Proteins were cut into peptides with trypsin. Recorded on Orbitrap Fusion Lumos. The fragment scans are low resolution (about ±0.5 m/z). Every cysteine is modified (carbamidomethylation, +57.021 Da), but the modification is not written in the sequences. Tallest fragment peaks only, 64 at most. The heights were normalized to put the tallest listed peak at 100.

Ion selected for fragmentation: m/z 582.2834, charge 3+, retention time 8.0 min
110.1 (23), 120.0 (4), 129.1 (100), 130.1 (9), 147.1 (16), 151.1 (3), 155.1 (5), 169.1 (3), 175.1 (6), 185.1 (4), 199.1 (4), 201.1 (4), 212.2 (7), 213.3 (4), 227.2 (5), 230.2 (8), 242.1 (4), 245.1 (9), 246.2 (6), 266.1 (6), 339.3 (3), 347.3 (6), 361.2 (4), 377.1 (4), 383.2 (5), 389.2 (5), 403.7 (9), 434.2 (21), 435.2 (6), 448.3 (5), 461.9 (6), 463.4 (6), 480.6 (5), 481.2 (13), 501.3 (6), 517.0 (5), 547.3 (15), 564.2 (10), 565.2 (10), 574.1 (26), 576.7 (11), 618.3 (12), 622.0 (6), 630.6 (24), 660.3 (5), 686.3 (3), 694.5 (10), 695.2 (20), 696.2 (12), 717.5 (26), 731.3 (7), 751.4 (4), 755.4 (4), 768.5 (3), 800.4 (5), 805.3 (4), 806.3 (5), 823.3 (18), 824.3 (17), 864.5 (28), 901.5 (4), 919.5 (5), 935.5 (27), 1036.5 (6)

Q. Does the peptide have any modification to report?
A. The answer is no.

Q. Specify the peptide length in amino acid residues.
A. Its length is 14 residues.

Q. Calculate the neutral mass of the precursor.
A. Applying (m/z − 1.00728) × 3 yields 1743.828 Da.

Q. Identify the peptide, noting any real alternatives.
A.
#1 EDLKVSIHQMEMER (prob. 99%)

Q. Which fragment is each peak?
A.
- 110.1: imm(H)
- 175.1: y1
- 245.1: b2
- 461.9: b8++
- 480.6: y7++
- 547.3: y4-NH3
- 564.2: y4
- 576.7: p-H2O+++
- 630.6: y10++
- 694.5: y11++
- 695.2: y5
- 696.2: y5 iso1
- 805.3: y6-H2O
- 806.3: y6-NH3
- 823.3: y6

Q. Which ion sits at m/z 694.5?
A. m/z 694.5 is due to y11++, that is, the last 11 residues (KVSIHQMEMER), charge 2+.

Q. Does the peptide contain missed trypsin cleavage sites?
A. Yes: after K4 (1 in all).

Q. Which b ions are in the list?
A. b2 and b8.

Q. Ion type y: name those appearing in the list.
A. y1, y4, y5, y6, y7, y10 and y11.